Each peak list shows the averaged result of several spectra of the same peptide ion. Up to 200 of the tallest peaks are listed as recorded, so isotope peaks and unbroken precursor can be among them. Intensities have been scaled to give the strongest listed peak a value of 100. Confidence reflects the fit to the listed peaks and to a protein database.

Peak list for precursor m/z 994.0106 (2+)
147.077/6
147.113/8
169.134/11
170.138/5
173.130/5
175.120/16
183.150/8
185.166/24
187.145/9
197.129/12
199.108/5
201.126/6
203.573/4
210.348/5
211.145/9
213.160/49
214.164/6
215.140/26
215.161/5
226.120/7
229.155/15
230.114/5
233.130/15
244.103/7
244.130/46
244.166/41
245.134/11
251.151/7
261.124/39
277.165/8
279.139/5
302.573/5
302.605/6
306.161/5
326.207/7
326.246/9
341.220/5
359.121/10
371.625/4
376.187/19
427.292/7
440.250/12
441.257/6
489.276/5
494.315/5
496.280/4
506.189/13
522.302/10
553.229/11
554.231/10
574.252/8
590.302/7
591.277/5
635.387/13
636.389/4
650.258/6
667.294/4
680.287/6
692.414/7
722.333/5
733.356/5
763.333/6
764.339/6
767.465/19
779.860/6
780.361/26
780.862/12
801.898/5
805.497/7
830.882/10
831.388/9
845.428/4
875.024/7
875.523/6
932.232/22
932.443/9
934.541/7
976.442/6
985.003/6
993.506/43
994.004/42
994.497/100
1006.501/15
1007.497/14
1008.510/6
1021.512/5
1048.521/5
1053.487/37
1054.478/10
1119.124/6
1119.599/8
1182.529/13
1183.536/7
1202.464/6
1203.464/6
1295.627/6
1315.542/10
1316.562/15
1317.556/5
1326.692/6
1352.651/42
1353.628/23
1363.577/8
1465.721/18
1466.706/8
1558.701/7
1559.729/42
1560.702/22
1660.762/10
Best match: IALSHLGLEPYLNMEMR
Match confidence: almost certain, 99%
Chemical formula: C88H143N23O25S2
Share of listed intensity explained: 21%
Organism: Escherichia coli
Order not fixed by the main ion series: I1-L3, P10-L12, N13-E15
Peak labels:
y1: 175.120
y2: 306.161
y5: 680.287
y8: 1053.487
y9: 1182.529
y10: 1295.627
y11: 1352.651
y12: 1465.721
y12^2: 733.356
y13^2: 801.898
y14^2: 845.428
b5: 522.302
b6: 635.387
b7: 692.414
b8: 805.497
b9: 934.541
a5: 494.315
precursor-18^2: 985.003
precursor^2: 994.004
b6 isotope: 636.389
y8 isotope: 1054.478
y9 isotope: 1183.536
y12 isotope: 1466.706

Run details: This sample is of Escherichia coli origin. Fragmentation method: HCD.